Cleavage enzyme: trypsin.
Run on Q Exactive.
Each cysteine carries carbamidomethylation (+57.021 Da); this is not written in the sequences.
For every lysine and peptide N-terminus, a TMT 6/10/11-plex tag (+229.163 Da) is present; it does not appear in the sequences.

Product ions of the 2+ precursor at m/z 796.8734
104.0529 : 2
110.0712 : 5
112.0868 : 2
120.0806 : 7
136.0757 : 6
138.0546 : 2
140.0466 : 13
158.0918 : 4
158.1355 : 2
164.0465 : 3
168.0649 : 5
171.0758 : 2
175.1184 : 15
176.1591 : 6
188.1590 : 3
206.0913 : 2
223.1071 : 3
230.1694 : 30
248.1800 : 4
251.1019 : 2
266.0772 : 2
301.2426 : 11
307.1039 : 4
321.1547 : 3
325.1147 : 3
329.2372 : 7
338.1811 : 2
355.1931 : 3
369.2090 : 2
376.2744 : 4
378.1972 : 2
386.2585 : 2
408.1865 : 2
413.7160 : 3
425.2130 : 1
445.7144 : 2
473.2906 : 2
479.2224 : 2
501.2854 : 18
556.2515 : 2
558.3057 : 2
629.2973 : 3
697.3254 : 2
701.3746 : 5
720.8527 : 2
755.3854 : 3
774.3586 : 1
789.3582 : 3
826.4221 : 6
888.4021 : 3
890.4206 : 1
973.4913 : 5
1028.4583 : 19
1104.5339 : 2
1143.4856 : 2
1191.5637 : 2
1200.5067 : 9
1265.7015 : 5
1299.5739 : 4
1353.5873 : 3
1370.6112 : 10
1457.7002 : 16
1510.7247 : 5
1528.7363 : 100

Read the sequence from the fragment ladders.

The precursor, m/z 796.8734 with charge state 2+, has neutral mass 1591.732 Da.

We read the y series from the C-terminus, starting from water plus a proton (19.018):
y1 175.1184: +156.1006 = R
y2 338.1811: +163.0627 = Y
y3 425.2130: +87.0319 = S
y4 556.2515: +131.0385 = M
y6 774.3586: +218.1071 = a gap that may be A + F (this step gives no order)
y7 888.4021: +114.0435 = N
From the last y ion up to MH+: 704.34 = residues left unassigned

b series, reading in from the N-terminus, initial value a proton (1.007):
b1 329.2372: +328.2299 = V with the terminal +229.16
b2 386.2585: +57.0213 = G
b3 501.2854: +115.0269 = D
b4 558.3057: +57.0203 = G
b 890.4206: +332.1149 = residues left unassigned

Given the precursor mass, the b ion at 558.3057 and the y ion at 888.4021 break bonds that are 147.04 apart: M(+15.99)
Given the precursor mass, the b ion at 890.4206 and the y ion at 774.3586 break bonds that are 71.03 apart: A
Given the precursor mass, the b ion at 890.4206 and the y ion at 556.2515 break bonds that are 147.07 apart: F

Peptide matched to the spectrum: VGDGM[Oxidation]NAFMSYR, computed mass 1591.733 Da.

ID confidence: secure
Marked peaks:
175.1184 y1+
338.1811 y2+
425.2130 y3+
556.2515 y4+
774.3586 y6+
888.4021 y7+
329.2372 b1+
386.2585 b2+
501.2854 b3+
558.3057 b4+
890.4206 b7+
158.0918 y1-NH3+
321.1547 y2-NH3+
408.1865 y3-NH3+
1028.4583 y9-CH4SO+
1143.4856 y10-CH4SO+
1200.5067 y11-CH4SO+
755.3854 b6-CH4SO+
826.4221 b7-CH4SO+
973.4913 b8-CH4SO+
1104.5339 b9-CH4SO+
1191.5637 b10-CH4SO+
301.2426 a1+
473.2906 a3+
104.0529 M immonium
112.0868 R-NH3 immonium
120.0806 F immonium
136.0757 Y immonium
230.1694 whole tag